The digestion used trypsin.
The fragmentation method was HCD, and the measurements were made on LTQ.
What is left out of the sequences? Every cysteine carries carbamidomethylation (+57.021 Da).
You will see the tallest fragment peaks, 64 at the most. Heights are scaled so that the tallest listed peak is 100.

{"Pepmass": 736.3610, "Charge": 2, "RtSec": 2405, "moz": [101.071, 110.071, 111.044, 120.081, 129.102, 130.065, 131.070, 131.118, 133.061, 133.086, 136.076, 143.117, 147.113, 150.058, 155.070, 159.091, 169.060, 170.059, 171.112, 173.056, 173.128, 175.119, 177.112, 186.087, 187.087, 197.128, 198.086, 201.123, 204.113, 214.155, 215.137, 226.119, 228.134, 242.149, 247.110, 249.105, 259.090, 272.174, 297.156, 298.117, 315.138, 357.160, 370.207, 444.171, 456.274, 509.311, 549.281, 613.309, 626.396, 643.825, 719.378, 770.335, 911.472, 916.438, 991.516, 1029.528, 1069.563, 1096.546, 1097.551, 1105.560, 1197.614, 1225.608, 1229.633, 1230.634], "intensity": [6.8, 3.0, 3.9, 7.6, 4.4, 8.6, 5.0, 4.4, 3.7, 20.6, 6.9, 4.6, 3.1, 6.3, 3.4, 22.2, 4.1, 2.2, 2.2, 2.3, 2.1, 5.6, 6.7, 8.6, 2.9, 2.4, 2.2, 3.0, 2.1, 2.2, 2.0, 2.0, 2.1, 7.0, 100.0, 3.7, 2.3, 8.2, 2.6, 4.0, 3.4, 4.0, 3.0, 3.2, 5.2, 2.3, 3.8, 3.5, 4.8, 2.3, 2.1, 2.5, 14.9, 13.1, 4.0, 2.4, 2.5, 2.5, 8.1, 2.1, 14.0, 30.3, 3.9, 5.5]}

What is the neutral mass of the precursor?
Result 1470.707 Da; calc: (m/z − 1.00728) × 2.

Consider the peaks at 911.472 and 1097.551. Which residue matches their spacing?
The match is tryptophan (W): gap 186.079, residue mass 186.079.

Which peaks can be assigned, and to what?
[(150.058, "y1"), (247.110, "y2"), (456.274, "b3"), (911.472, "b7"), (1097.551, "b8"), (549.281, "b8++"), (1225.608, "b9"), (613.309, "b9++"), (357.160, "y3-H2O"), (272.174, "a2"), (1069.563, "a8"), (1197.614, "a9"), (226.119, "int(PQ)"), (101.071, "imm. Q"), (159.091, "imm. W")]

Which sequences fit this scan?
1. WIRPQTEWQPM [99%]

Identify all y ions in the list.
y1 and y2.